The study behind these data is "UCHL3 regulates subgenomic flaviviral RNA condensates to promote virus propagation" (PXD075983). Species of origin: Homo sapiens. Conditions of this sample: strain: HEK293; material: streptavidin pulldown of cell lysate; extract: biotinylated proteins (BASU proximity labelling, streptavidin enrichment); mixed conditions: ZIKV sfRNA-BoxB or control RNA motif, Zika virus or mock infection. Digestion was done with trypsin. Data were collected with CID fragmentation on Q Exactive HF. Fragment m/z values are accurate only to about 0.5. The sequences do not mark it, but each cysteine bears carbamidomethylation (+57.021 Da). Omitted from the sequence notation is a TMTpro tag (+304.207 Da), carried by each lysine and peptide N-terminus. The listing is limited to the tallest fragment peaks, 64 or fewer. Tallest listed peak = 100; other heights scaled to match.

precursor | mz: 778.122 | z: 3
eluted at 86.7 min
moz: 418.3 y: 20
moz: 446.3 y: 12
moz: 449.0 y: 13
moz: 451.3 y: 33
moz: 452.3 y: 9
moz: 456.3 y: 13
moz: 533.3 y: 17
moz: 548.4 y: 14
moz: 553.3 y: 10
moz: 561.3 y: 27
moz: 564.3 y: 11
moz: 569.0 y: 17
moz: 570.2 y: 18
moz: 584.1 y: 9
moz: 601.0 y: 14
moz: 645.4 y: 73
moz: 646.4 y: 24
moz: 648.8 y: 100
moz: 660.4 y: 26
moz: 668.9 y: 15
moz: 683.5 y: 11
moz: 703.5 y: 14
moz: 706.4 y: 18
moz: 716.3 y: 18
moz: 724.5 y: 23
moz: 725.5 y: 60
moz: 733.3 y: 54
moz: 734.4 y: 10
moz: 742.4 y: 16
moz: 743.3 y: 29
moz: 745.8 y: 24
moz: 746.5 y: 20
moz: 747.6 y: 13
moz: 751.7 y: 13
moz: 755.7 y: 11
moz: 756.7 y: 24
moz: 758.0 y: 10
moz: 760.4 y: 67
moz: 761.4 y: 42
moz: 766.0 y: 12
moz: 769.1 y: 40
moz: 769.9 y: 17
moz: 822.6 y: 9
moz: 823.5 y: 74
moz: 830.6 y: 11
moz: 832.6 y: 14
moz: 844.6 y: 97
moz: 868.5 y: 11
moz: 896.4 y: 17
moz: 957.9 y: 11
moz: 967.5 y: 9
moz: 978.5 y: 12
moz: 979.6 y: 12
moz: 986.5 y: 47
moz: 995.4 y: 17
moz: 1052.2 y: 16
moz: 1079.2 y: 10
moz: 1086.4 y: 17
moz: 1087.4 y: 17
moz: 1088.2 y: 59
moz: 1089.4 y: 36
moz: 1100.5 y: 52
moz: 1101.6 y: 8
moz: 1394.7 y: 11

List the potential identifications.
* LSYAEVCQKPPK	0.99

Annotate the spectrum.
mz,ion
451.3,y1
548.4,y2
645.4,y3
683.5,y6²⁺
456.3,y6³⁺
733.3,y7²⁺
957.9,y11²⁺
418.3,b1
868.5,b5
967.5,b6
564.3,b7²⁺
844.6,b9²⁺
452.3,y1 M+1
646.4,y3 M+1